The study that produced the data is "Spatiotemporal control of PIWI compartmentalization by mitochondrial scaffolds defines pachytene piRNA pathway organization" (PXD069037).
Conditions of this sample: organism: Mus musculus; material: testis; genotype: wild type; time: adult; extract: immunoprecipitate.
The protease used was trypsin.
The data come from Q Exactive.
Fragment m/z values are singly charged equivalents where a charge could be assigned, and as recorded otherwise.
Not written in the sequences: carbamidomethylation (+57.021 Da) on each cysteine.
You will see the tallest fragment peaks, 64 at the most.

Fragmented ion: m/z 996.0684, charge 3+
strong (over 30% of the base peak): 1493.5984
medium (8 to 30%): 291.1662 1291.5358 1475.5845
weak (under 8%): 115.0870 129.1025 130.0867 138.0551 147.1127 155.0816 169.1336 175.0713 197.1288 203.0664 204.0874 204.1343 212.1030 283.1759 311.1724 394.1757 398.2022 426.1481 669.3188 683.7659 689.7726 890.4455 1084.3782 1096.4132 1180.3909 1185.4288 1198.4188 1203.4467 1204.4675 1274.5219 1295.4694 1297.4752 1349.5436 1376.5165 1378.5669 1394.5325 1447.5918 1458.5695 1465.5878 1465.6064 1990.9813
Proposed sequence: AEEDM(ox)DDVLEKGEAEQSEEEGEEEDK at M+1
Estimated probability: 30%
Other contenders: something unlisted (confidence 70%)
Peak identities: {"129.1025": "y1-18", "130.0867": "y1-17", "147.1127": "y1", "1274.5219": "b11-17", "1291.5358": "b11"}